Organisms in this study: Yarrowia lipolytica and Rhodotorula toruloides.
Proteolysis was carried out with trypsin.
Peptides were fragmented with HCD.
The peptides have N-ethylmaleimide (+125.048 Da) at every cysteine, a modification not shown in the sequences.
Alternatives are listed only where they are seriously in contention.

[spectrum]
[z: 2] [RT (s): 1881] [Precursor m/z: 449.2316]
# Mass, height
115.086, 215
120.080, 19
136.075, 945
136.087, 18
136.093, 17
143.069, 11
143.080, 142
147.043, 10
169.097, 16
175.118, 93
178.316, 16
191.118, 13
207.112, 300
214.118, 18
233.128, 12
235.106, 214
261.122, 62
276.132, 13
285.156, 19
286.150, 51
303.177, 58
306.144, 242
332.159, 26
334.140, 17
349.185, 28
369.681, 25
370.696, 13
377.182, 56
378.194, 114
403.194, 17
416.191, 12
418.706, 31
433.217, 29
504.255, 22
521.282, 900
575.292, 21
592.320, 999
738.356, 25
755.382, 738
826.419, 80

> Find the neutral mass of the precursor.
896.449 Da, obtained as 2 × (m/z − 1.00728).

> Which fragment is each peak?
y1 +R (175.118) | y2 +Q (303.177) | y4 +AF (521.282) | y5 +A (592.320) | y6 +Y (755.382) | y6++ (378.194) | y7 +A (826.419) | b2 +AA (143.080) | b3 +Y (306.144) | b4 +A (377.182) | y2-NH3 (286.150) | y3-NH3 (433.217) | y4-NH3 (504.255) | y5-NH3 (575.292) | y6-NH3 (738.356) | y6-NH3++ (369.681) | a2 (115.086) | a4 (349.185) | AY-CO internal (207.112) | AY internal (235.106) | FQ internal (276.132) | imm(F) (120.080) | imm(Y) (136.075)

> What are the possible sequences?
AAYAAFQR
Match confidence: 0.99

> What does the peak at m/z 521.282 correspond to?
The ion y4 gives the peak at m/z 521.282; it corresponds to the last 4 residues (AFQR), charge 1+.